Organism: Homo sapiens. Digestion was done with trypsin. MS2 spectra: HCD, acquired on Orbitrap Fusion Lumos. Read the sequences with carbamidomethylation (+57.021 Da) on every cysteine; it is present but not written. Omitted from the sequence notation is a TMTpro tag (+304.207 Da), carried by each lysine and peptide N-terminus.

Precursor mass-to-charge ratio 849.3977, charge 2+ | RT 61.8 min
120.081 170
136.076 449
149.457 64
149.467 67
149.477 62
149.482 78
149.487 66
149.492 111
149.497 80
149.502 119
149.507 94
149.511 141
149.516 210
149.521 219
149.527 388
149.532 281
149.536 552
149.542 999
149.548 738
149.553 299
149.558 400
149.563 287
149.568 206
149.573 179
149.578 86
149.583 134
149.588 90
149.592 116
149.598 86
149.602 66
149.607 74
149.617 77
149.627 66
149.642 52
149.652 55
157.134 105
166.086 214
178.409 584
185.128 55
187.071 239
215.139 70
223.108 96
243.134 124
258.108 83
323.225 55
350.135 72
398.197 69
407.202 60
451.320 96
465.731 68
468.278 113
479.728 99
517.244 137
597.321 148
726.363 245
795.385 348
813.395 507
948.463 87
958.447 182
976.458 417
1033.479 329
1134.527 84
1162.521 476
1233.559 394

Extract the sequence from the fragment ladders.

The precursor, m/z 849.3977 with charge state 2+, has neutral mass 1696.781 Da.

b series | from N-terminus | start H+ (1.007):
b1 468.278: +467.271 = Y with the terminal +304.21
b2 597.321: +129.043 = E
b3 726.363: +129.042 = E
b4 813.395: +87.032 = S
b5 976.458: +163.063 = Y
b6 1033.479: +57.021 = G
b7 1162.521: +129.042 = E
b8 1233.559: +71.038 = A
From the final b ion to the full peptide (MH+, water subtracted): 446.22 = an unresolved gap

That gives YEESYGEA[446.22]; these steps do not settle the rest.

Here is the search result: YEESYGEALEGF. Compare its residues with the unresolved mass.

Gap 446.22 -> LEGF (446.217)
Peptide mass: 1696.779 Da (calculated).

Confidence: 99%
Fragment ions:
166.086	y1
223.108	y2
468.278	b1
597.321	b2
726.363	b3
813.395	b4
976.458	b5
1033.479	b6
1162.521	b7
1233.559	b8
795.385	b4-H2O
958.447	b5-H2O
948.463	a5
1134.527	a7
258.108	GEA internal
350.135	YGE internal
120.081	imm. F
136.076	imm. Y